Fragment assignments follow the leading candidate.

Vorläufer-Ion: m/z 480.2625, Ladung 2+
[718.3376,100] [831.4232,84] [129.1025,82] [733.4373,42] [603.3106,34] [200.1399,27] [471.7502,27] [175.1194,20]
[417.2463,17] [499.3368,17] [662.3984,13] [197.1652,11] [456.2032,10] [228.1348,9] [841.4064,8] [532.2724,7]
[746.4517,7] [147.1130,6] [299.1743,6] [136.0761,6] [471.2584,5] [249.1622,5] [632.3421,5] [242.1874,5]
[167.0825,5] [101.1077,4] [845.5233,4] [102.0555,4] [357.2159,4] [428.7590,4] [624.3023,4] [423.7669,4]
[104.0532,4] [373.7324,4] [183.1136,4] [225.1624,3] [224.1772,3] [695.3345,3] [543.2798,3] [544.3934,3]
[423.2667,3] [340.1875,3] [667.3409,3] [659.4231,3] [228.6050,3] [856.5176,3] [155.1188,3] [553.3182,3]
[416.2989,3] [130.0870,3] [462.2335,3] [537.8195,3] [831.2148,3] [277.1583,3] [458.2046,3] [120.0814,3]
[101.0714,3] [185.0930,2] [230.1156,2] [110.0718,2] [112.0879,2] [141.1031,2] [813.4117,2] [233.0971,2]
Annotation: 175.1194 is y1 +R, 417.2463 is y3 +LE, 532.2724 is y4 +D, 603.3106 is y5 +A, 718.3376 is y6 +D, 831.4232 is y7 +L, 242.1874 is b2 +KL, 357.2159 is b3 +D, 543.2798 is b5 +AD, 813.4117 is y7-H2O, 224.1772 is b2-H2O, 225.1624 is b2-NH3, 340.1875 is b3-NH3, 101.1077 is a1, 471.2584 is precursor-H2O++, 471.7502 is precursor-NH3++, 102.0555 is imm. E, 112.0879 is imm. R-NH3
Top candidate: KLDADLER [firm, 99%]
Modified residues: none
Formula: C40H70N12O15
Calculated mass: 958.5084 Da
Mass error: +2.2 ppm
Share of listed intensity explained: 49%
Protein match: Large ribosomal subunit protein uL4 (rpl4, P60846)
Protein positions: 163-170
Organism: Methanococcus maripaludis
Neutral mass: 958.510 Da
Specificity: one end was not made by the enzyme

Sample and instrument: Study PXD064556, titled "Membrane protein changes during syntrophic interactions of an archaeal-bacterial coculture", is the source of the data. The study covers Nitratidesulfovibrio vulgaris str. Hildenborough and Methanococcus maripaludis S2. Sample conditions: treatment: monoculture; material: whole cells; medium: CCMA medium, anaerobic, 37 °C; time: stationary phase. Digestion was done with trypsin. Peptides were fragmented with HCD and the spectra were recorded on Orbitrap Exploris 480.